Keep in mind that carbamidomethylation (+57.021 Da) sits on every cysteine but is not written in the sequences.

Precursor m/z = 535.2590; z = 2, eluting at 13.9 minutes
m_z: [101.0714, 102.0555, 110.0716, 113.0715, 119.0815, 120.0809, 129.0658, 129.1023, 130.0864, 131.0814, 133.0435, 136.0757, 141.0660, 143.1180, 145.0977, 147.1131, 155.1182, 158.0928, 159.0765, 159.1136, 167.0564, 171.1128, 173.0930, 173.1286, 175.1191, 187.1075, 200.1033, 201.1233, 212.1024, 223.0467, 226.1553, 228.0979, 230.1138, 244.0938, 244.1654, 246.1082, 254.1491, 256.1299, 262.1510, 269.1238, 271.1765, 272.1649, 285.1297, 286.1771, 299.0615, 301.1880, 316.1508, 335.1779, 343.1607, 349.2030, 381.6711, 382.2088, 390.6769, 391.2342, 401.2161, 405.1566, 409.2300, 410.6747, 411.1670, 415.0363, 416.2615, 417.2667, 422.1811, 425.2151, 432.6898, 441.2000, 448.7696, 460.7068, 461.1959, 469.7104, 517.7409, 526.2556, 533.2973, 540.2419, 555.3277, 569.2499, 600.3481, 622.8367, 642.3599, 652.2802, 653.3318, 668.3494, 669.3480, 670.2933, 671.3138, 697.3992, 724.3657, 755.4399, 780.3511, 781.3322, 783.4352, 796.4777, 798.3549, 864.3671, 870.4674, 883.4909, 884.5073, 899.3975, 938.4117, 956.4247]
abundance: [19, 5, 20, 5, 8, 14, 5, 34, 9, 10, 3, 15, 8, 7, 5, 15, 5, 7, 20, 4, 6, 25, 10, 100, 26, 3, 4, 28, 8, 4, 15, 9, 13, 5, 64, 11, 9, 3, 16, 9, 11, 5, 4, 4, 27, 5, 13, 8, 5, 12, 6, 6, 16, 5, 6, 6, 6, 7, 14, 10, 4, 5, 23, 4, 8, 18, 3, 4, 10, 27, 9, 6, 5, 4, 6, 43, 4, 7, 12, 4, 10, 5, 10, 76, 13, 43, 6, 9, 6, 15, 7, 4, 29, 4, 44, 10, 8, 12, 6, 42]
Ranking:
1) LGTQTFCSR (0.99)
Modifications: only the fixed ones
Chemical formula: C44H72N14O15S
Explained intensity: 40%
Bonds covered: 8 of 8
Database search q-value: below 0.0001
From protein: Extended synaptotagmin-1 (ESYT1, Q9BSJ8)
Species: Homo sapiens
Observed mass: 1068.503 Da
Order not shown by the fragments: none
Ion assignments: 101.07 (imm(Q)); 120.08 (imm(F)); 133.04 (imm(C(cam))); 143.12 (a2); 158.09 (y1-NH3); 171.11 (b2); 175.12 (y1); 244.17 (a3); 254.15 (b3-H2O); 262.15 (y2); 285.13 (y4 2+); 382.21 (b4-H2O); 390.68 (y6-H2O 2+); 405.16 (y3-NH3); 422.18 (y3); 441.20 (y7-H2O 2+); 469.71 (y8-H2O 2+); 526.26 (prec-H2O 2+); 569.25 (y4); 670.29 (y5); 780.35 (y6-H2O); 781.33 (y6-NH3); 798.35 (y6); 899.40 (y7); 938.41 (y8-H2O); 956.42 (y8)
Looks chimeric with: TVDLSSHLAK (2+), giving 147.11 (y1); 201.12 (b2); 316.15 (b3); 555.33 (y5); 642.36 (y6); 755.44 (y7); 870.47 (y8)

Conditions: The biological material was derived from Homo sapiens. Recorded for this sample: strain: U2OS; material: cells. Proteins were proteolysed with trypsin. Recorded on Q Exactive.